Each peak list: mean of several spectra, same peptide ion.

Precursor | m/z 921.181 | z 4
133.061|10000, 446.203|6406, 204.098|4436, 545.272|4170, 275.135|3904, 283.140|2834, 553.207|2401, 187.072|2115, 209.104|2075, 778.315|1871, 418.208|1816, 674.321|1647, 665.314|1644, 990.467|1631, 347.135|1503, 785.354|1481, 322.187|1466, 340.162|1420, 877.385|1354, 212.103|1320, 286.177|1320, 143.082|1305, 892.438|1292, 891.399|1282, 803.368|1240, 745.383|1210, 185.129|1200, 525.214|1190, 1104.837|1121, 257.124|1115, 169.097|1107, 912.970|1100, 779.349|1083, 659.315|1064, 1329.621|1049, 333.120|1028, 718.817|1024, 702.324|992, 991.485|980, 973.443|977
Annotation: y2 +FR (322.187); y6 (779.349); y7 +I (892.438); y8 +V (991.485); y9-NH3(2+) (545.272)
Proposed sequence: IGSLGM[+15.9949]DVYENERDLFFEDKSNDVIQDDVFR
Posterior probability: 60%

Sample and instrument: Origin (species): Escherichia coli. Fragmented by HCD.